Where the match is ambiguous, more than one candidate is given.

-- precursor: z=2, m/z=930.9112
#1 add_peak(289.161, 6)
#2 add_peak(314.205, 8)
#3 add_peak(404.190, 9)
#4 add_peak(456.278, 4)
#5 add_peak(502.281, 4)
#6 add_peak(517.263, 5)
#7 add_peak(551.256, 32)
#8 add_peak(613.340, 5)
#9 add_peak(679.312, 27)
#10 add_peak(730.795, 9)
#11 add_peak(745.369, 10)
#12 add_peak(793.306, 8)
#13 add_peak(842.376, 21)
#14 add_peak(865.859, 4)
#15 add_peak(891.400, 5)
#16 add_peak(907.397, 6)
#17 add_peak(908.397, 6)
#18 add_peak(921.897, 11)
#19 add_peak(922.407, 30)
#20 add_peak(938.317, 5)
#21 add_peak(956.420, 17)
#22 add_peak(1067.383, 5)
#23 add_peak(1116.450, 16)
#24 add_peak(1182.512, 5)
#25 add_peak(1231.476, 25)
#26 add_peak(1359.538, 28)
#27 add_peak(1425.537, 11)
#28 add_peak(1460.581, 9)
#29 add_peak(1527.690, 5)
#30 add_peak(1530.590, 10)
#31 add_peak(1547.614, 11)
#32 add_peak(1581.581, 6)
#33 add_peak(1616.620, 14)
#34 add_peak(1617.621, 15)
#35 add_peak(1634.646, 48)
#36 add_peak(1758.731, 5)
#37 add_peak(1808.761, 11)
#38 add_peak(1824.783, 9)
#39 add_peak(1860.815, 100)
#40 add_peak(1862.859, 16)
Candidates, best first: {"LISSTQDC[+57.0215]NYQFDNR": "99%"}
PTMs: carbamidomethylation on C8 | Formula: C77H117N23O29S | Mass error: -1.6 ppm | Matched intensity: 73% | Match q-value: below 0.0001
Annotated peaks:
- y2+, 289.16
- b3+, 314.21
- y3+, 404.19
- b5+, 502.28
- y4+, 551.26
- y5+, 679.31
- y11++, 730.80
- b7+, 745.37
- y6+, 842.38
- y14-NH3++, 865.86
- precursor-H2O++, 921.90
- y7+, 956.42
- y8+, 1116.45
- b10+, 1182.51
- y9+, 1231.48
- y10+, 1359.54
- y11+, 1460.58
- y12-NH3+, 1530.59
- y12+, 1547.61
- y13-NH3+, 1617.62
- y13+, 1634.65
- precursor+, 1860.82

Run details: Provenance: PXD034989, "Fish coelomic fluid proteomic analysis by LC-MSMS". The study characterises the proteome of rainbow trout coelomic fluid and looks for proteins that explain why salmonid eggs stay viable after ovulation. Coelomic fluid from three salmonid species was compared with ovarian fluid from non-salmonid fishes. Rainbow trout coelomic fluid was also fractionated by gel filtration and anion exchange, and the fractions that preserved egg viability were analysed. Peptides were generated by digestion with trypsin. Recorded on timsTOF Pro.